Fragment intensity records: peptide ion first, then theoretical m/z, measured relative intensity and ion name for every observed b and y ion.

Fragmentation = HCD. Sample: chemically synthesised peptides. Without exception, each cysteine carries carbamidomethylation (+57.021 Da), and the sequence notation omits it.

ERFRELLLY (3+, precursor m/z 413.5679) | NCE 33
182.081 709 y1
286.151 20 b2
295.165 110 y2
359.685 599 b5++
408.249 60 y3
416.227 749 b6++
472.769 999 b7++
529.311 260 b8++
589.320 10 b4
831.447 80 b6
944.531 110 b7

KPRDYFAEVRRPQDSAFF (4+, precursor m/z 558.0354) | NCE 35
166.086 999 y1
313.155 86 y2
404.211 21 b6++
439.730 11 b7++
497.283 32 b4
504.251 21 b8++
548.630 21 b13+++
553.785 11 b9++
586.973 494 b14+++
611.820 54 y10++
615.983 483 b15+++
631.836 21 b10++
639.662 817 b16+++
668.662 21 y16+++
688.685 537 b17+++
701.013 150 y17+++
709.886 21 b11++
711.860 21 y12++
807.415 11 b6
958.990 32 b16++
1007.495 64 b8

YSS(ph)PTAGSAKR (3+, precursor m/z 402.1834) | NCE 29
175.119 350 y1
187.629 30 y3++
231.145 60 y4++
251.103 140 b2
259.656 140 y5++
295.174 100 y6++
303.214 120 y2
345.698 110 y7++
374.251 170 y3
394.225 619 y8++
418.101 80 b3
461.283 240 y4
477.724 40 y9++
518.305 999 y5
589.342 859 y6
690.389 589 y7
787.442 110 y8

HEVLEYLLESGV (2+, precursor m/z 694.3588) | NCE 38
118.086 300 y1
175.108 460 y2
262.140 270 y3
267.109 450 b2
366.177 330 b3
386.187 50 b6++
391.182 30 y4
442.729 30 b7++
479.261 240 b4
608.304 649 b5
771.367 999 b6
884.451 759 b7
997.535 130 b8
1126.578 30 b9

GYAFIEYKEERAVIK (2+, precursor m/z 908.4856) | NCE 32
147.113 150 y1
221.092 430 b2
260.197 180 y2
292.129 999 b3
359.265 40 y3
439.198 350 b4
552.282 70 b5
586.404 80 y5
632.848 110 y10++
681.324 90 b6
689.390 180 y11++
715.446 150 y6
729.357 140 b12++
762.925 320 y12++
778.891 300 b13++
798.443 210 y13++
835.433 150 b14++
879.975 50 y14++
972.584 380 y8
1135.647 589 y9
1230.568 80 b10
1264.690 809 y10
1377.774 310 y11
1524.842 120 y12
1595.879 60 y13

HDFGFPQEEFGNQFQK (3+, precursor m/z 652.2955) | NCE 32
147.113 120 y1
253.093 170 b2
275.171 70 y2
351.156 30 b6++
400.162 50 b3
415.185 30 b7++
422.240 100 y3
434.719 30 y7++
457.183 180 b4
479.706 40 b8++
550.298 40 y4
604.251 999 b5
664.341 60 y5
676.318 40 y11++
701.304 50 b6
721.363 300 y6
829.363 120 b7
868.431 240 y7
958.405 70 b8
997.474 120 y8
1087.448 70 b9
1126.516 100 y9

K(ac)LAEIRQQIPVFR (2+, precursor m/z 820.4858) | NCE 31
175.119 629 y1
284.197 260 b2
355.234 250 b3
505.293 340 b8++
518.309 539 y4
578.851 999 y9++
610.362 90 b10++
631.393 70 y5
753.462 100 b6
887.510 360 y7
1009.579 110 b8
1122.663 569 b9
1318.784 90 b11
1465.853 300 b12

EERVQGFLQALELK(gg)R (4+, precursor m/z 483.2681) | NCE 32
175.119 170 y1
208.100 10 b3++
265.674 20 y3++
330.195 10 y4++
350.175 20 b6++
386.737 50 y5++
415.194 70 b3
417.257 270 y2
422.256 20 y6++
423.709 90 b7++
480.251 110 b8++
486.285 40 y7++
514.262 70 b4
530.341 579 y3
542.827 30 y8++
544.280 90 b9++
579.799 90 b10++
642.321 60 b5
659.383 999 y4
699.342 120 b6
772.468 360 y5
843.505 370 y6
846.410 270 b7
959.495 140 b8
971.563 70 y7
1084.647 10 y8
1087.553 30 b9
1158.590 30 b10

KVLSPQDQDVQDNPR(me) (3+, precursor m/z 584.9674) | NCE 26
189.135 10 y1
228.171 30 b2
286.187 130 y2
322.162 120 y5++
327.203 20 b6++
341.255 260 b3
371.696 90 y6++
384.716 30 b7++
400.230 160 y3
428.287 300 b4
448.745 20 b8++
493.239 20 y8++
506.259 190 b9++
515.257 509 y4
525.340 10 b5
555.793 90 b10++
619.822 20 b11++
643.316 999 y5
653.398 140 b6
663.308 330 y11++
706.824 160 y12++
742.384 220 y6
763.366 20 y13++
768.425 130 b7
857.411 230 y7
896.484 60 b8
985.470 30 y8
1011.511 390 b9
1100.497 50 y9
1110.579 100 b10